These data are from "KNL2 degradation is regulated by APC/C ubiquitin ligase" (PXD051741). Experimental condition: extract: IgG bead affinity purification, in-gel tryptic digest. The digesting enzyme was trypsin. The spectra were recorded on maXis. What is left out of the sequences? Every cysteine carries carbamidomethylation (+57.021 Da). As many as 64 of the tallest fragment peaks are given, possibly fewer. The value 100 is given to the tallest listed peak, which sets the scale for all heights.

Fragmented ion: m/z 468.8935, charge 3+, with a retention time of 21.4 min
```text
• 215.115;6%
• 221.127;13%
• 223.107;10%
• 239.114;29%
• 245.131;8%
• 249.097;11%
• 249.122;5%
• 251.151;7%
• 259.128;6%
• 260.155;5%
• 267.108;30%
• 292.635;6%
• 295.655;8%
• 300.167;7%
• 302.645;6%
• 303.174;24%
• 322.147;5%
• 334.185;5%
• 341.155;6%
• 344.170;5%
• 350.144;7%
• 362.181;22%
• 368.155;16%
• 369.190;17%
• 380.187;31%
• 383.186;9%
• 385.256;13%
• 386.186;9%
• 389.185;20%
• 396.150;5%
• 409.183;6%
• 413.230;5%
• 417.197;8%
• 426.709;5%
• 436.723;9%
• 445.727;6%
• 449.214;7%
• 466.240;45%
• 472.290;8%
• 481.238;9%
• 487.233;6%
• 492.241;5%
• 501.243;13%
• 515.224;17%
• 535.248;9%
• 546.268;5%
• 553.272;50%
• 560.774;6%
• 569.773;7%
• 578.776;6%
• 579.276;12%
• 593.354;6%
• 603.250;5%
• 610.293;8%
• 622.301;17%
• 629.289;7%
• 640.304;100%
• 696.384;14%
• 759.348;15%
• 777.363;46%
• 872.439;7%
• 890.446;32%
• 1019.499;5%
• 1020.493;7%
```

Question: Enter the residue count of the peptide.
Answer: Its length is 12 residues.

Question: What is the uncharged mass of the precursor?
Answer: The calculation (m/z − 1.00728) × 3 returns 1403.659 Da.

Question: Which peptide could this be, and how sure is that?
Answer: FTHEIHSSYAGR (confident, 99%)

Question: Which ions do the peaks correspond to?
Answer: 215.115 (y2-NH3); 221.127 (a2); 239.114 (internal-TH); 249.097 (internal-HE-H2O); 249.122 (b2); 251.151 (internal-IH); 267.108 (internal-HE); 303.174 (y3); 350.144 (internal-THE-H2O); 368.155 (internal-THE); 383.186 (b6^2); 386.186 (y10^3); 389.185 (y7^2); 436.723 (y8-H2O^2); 445.727 (y8^2); 449.214 (y4-NH3); 466.240 (y4); 481.238 (internal-THEI); 501.243 (y9-H2O^2); 515.224 (b4); 553.272 (y5); 569.773 (y10-H2O^2); 578.776 (y10^2); 610.293 (b5-H2O); 640.304 (y6); 759.348 (y7-H2O); 777.363 (y7); 872.439 (y8-H2O); 890.446 (y8)